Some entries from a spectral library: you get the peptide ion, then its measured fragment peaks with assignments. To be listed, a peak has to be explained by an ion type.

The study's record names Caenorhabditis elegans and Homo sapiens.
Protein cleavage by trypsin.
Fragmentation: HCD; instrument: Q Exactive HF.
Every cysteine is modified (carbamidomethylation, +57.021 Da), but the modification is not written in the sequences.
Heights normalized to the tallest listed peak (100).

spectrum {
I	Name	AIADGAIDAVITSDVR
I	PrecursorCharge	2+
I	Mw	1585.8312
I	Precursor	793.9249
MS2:
(143.118,10) <AV-CO internal>
(157.134,93) <a2>
(171.113,9) <AV internal>
(175.120,36) <y1>
(185.129,78) <b2>
(185.165,14) <VI-CO internal>
(187.145,8) <IT-CO internal>
(197.129,12) <IT-H2O internal>
(201.123,17) <ID-CO internal>
(213.160,9) <VI internal>
(215.139,12) <IT internal>
(229.118,13) <ID internal>
(242.150,9) <GAI internal>
(244.093,43) <ADG internal>
(256.166,11) <b3>
(274.188,100) <y2>
(300.156,12) <IAD internal>
(315.130,42) <ADGA internal>
(357.179,15) <IADG internal>
(371.194,10) <b4>
(400.220,9) <a5>
(428.215,14) <b5>
(471.258,10) <a6>
(476.247,9) <y4>
(499.252,17) <b6>
(577.294,25) <y5>
(690.379,37) <y6>
(789.455,26) <y7>
(860.488,39) <y8>
(975.513,82) <y9>
(1088.599,48) <y10>
(1216.654,21) <y12>
(1331.683,18) <y13>
(1402.709,21) <y14>
}
Assignment confidence: near certain, 99%